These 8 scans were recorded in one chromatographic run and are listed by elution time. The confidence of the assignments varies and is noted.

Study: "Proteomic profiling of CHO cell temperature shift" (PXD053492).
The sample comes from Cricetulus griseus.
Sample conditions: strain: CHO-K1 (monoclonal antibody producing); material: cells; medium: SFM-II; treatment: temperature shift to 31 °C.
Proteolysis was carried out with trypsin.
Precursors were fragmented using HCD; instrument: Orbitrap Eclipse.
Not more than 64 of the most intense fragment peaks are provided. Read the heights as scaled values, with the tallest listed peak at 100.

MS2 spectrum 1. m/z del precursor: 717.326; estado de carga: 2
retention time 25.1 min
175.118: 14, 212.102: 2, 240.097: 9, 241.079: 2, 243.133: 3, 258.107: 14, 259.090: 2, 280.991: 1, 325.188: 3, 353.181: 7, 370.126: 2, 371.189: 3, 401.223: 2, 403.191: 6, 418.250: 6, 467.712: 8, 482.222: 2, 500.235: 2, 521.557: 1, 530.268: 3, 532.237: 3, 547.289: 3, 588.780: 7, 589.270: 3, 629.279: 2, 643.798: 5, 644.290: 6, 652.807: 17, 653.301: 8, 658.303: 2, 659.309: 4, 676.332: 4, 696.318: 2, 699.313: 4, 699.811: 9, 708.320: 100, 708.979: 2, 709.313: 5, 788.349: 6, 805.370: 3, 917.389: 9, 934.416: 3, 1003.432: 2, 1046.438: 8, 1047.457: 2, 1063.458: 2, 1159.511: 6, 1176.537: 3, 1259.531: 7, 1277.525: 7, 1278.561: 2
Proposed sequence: EQLEEEEESRR (confidence 99%)
Backbone bonds with an ion: 9 of 10; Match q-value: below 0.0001
Labelled peaks:
mz,ion
175.12,y(1)
240.10,b(2)-H2O
241.08,b(2)-NH3
243.13,int. LE
258.11,b(2)
259.09,int. EE
353.18,b(3)-H2O
371.19,b(3)
401.22,y(3)-NH3
403.19,y(6)(2+)
418.25,y(3)
467.71,y(7)(2+)
482.22,b(4)-H2O
500.24,b(4)
530.27,y(4)-NH3
532.24,y(8)(2+)
547.29,y(4)
588.78,y(9)(2+)
629.28,b(5)
643.80,y(10)-H2O(2+)
644.29,y(10)-NH3(2+)
652.81,y(10)(2+)
659.31,y(5)-NH3
676.33,y(5)
708.32,p-H2O(2+)
788.35,y(6)-NH3
805.37,y(6)
917.39,y(7)-NH3
934.42,y(7)
1046.44,y(8)-NH3
1063.46,y(8)
1159.51,y(9)-NH3
1176.54,y(9)
1259.53,b(10)

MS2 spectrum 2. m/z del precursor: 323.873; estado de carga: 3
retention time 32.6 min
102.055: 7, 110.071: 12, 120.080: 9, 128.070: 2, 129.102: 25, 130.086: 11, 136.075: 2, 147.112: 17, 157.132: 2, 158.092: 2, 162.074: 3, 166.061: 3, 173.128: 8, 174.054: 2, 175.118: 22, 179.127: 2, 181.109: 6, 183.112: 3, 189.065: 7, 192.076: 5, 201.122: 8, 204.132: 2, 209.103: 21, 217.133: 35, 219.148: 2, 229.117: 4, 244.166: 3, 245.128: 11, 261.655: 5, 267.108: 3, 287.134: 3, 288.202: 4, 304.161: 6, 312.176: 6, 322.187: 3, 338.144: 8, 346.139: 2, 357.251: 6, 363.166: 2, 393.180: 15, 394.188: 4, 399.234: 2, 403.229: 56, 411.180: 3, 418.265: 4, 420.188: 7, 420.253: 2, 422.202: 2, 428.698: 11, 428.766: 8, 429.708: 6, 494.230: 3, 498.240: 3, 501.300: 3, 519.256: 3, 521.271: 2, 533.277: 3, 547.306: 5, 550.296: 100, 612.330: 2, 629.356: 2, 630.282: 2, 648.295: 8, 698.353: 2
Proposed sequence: IKVQGSPLK (confidence 90%)
Backbone bonds with an ion: 5 of 8; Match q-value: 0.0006
Labelled peaks:
mz,ion
129.10,y(1)-H2O
130.09,y(1)-NH3
147.11,y(1)
179.13,y(3)(2+)
357.25,y(3)
420.25,y(8)-NH3(2+)
428.77,y(8)(2+)
501.30,y(5)
612.33,y(6)-NH3
629.36,y(6)

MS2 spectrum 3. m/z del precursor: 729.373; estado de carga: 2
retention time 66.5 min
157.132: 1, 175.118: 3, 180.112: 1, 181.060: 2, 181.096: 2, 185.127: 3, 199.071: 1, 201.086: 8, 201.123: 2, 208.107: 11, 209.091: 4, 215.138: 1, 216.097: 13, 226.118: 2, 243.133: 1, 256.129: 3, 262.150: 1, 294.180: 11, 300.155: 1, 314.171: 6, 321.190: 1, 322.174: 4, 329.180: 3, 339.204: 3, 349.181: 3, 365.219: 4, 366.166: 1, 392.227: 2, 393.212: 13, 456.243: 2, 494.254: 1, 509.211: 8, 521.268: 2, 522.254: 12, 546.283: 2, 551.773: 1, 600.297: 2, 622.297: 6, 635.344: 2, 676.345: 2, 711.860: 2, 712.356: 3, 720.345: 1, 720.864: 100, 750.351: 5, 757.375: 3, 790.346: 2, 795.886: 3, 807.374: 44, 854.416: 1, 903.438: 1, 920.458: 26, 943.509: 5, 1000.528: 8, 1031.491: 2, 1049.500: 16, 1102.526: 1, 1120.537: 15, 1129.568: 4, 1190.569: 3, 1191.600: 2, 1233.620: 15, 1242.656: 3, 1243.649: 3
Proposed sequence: SQLEGPGLSAEIEK (confidence 90%)
Backbone bonds with an ion: 5 of 13; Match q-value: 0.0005; Protein: Protein tyrosine phosphatase domain-containing protein 1 (Ptpdc1, A0A9J7JJ14)
Labelled peaks:
mz,ion
199.07,b(2)-NH3
216.10,b(2)
300.16,int. LEG
314.17,int. AEI
329.18,b(3)
676.35,y(6)
720.86,p-NH3(2+)
943.51,y(9)
1000.53,y(10)
1129.57,y(11)
1242.66,y(12)
1243.65,y(12) iso1
Apparently also in the isolation window: QPIAEIGQIC(cam)SSR, charge 2, m/z 729.87; its peaks: y(1) 175.12, b(2) 226.12, y(2) 262.15, b(3) 339.20, y(3) 349.18, y(4) 509.21, y(5) 622.30, y(6) 750.35, y(7) 807.37, y(8) 920.46, y(9) 1049.50, y(10) 1120.54, y(11) 1233.62

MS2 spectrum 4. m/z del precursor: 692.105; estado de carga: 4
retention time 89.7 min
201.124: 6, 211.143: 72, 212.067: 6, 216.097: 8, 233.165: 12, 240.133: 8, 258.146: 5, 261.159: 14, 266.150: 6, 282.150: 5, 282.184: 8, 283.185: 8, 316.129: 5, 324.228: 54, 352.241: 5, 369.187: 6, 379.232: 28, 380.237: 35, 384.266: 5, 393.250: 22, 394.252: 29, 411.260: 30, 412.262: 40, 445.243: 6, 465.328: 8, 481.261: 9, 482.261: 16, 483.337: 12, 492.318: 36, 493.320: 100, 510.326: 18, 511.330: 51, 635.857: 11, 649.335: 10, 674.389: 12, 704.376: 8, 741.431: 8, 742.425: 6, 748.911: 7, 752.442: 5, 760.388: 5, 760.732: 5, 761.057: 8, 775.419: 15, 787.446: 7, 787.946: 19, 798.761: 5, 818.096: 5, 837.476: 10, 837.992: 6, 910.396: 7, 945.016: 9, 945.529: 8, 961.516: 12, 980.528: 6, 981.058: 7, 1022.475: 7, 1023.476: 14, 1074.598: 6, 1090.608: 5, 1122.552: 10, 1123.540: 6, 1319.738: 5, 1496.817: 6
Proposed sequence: NNSGLSMESIHVPEPVISVAMKPSNK (confidence 90%)
Backbone bonds with an ion: 10 of 25; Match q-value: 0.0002; Protein: Elongation factor G, mitochondrial (Gfm1, G3I518)
Labelled peaks:
mz,ion
212.07,b(2)-NH3
261.16,y(2)
316.13,b(3)
445.24,y(4)
481.26,y(9)(2+)
635.86,y(12)(2+)
704.38,y(6)
748.91,y(14)(2+)
760.73,y(21)(3+)
775.42,y(7)
961.52,y(9)
1074.60,y(10)
1496.82,y(14)

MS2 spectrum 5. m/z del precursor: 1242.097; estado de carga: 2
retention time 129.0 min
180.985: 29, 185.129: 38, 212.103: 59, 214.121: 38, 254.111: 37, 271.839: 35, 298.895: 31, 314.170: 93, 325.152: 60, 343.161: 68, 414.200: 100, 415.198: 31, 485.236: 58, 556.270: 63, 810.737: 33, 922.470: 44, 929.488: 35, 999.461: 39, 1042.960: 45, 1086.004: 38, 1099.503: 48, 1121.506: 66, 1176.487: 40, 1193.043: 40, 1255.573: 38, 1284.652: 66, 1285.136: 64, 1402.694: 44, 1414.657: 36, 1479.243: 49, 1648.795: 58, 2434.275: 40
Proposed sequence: no reliable match

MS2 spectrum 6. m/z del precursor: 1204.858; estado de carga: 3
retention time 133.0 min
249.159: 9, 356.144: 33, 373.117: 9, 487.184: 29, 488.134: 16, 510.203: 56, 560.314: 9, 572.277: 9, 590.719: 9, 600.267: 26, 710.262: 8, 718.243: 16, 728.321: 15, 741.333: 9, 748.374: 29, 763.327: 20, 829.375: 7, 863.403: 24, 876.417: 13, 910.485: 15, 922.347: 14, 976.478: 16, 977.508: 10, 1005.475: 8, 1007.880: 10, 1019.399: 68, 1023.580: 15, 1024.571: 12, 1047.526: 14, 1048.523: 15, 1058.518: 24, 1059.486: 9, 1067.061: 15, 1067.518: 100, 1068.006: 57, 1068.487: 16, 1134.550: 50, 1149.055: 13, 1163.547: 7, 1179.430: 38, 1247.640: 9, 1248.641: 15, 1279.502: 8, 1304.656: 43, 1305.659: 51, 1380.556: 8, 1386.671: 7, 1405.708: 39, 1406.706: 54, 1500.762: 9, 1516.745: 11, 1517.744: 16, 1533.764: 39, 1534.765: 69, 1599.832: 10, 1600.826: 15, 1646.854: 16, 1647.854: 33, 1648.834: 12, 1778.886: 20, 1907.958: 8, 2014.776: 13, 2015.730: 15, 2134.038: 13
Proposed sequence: APLSLLDAEIFQSDVPC(cam)DDFTVC(cam)PPDNTC(cam)C(cam)R (confidence 90%)
Backbone bonds with an ion: 7 of 30; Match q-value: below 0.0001; Protein: Progranulin (Grn, A0A8C2QF35)
Labelled peaks:
mz,ion
510.20,y(8)(2+)
710.26,y(5)
910.49,b(9)
922.35,y(7)
1019.40,y(8)
1179.43,y(9)
1500.76,b(14)
1599.83,b(15)
1600.83,b(15) iso1
Apparently also in the isolation window: IYPEEMIQTGISAIDGMNSIAR, charge 2, m/z 1205.09; its peaks: y(5) 560.31, y(7) 748.37, b(6) 763.33, y(8) 863.40, b(7) 876.42, y(9) 976.48, y(10) 1047.53, y(11) 1134.55, y(12) 1247.64, y(13) 1304.66, y(14) 1405.71, y(15) 1533.76, y(16) 1646.85

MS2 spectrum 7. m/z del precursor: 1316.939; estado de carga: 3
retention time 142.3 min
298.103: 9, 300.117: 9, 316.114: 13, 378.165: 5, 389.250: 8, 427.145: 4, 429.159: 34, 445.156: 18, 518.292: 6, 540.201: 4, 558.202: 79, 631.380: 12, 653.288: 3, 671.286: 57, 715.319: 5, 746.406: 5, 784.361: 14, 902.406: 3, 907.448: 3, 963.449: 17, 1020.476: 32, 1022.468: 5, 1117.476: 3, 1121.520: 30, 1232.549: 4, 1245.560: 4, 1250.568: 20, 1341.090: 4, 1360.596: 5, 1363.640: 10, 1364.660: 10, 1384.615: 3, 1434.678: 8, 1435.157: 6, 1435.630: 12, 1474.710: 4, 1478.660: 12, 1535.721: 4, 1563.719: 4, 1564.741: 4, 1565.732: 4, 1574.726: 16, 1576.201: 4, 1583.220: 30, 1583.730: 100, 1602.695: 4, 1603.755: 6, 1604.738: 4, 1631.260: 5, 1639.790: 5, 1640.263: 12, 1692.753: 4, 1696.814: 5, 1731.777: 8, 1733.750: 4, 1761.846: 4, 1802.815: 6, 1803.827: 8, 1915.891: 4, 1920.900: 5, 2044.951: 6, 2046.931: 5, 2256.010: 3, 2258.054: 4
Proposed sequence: (ac)-AEGEELLPLSTSGGDSWEKDLEEALETGGC(cam)DLETLR (confidence 99%)
Backbone bonds with an ion: 18 of 35; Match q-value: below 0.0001; Protein: TBC1 domain family member 23 (Tbc1d23, A0A061I9M9)
Labelled peaks:
mz,ion
298.10,int. EGE-H2O
300.12,b(3)
316.11,int. EGE
389.25,y(3)
429.16,b(4)
445.16,int. EGEE
518.29,y(4)
540.20,b(5)-H2O
558.20,b(5)
631.38,y(5)
653.29,b(6)-H2O
671.29,b(6)
746.41,y(6)
784.36,b(7)
963.45,y(8)
1020.48,y(9)
1121.52,y(10)
1232.55,y(11)-H2O
1250.57,y(11)
1363.64,y(12)
1434.68,y(13)
1563.72,y(14)
1574.73,y(29)-NH3(2+)
1583.22,y(29)(2+)
1583.73,y(29)(2+) iso1
1631.26,y(30)-NH3(2+)
1639.79,y(30)(2+)
1692.75,y(15)
1920.90,y(17)

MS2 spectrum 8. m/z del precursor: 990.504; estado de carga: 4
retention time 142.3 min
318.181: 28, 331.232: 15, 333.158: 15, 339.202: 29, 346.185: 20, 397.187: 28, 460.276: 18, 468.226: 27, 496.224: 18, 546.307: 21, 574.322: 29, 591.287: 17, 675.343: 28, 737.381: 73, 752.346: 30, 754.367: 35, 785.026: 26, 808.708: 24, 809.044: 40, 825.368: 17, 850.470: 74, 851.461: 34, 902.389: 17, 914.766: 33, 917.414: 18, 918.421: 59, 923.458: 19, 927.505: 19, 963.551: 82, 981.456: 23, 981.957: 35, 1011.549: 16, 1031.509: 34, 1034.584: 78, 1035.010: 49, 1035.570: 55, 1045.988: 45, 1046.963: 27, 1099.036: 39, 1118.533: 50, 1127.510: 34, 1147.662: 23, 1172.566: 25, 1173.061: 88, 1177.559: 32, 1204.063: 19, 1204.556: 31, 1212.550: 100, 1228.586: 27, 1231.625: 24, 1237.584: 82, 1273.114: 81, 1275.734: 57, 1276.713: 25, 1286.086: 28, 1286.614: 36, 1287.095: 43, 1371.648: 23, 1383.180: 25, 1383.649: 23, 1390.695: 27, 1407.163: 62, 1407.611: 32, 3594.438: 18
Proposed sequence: LMDDLDRNKDQEVNFQEYVAFLGALALIYNEALK (confidence 90%)
Backbone bonds with an ion: 16 of 33; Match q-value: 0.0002
Labelled peaks:
mz,ion
318.18,int. VAF
331.23,y(3)
460.28,y(4)
574.32,y(5)
737.38,y(6)
785.03,b(19)(3+)
808.71,b(20)(3+)
809.04,b(20)(3+) iso1
850.47,y(7)
917.41,b(15)(2+)
963.55,y(8)
981.46,b(16)(2+)
981.96,b(16)(2+) iso1
1034.58,y(9)
1045.99,b(17)(2+)
1127.51,b(18)(2+)
1147.66,y(10)
1204.06,b(20)-NH3(2+)
1204.56,b(20)-NH3(2+) iso1
1212.55,b(20)(2+)
1275.73,y(12)
1286.09,b(21)(2+)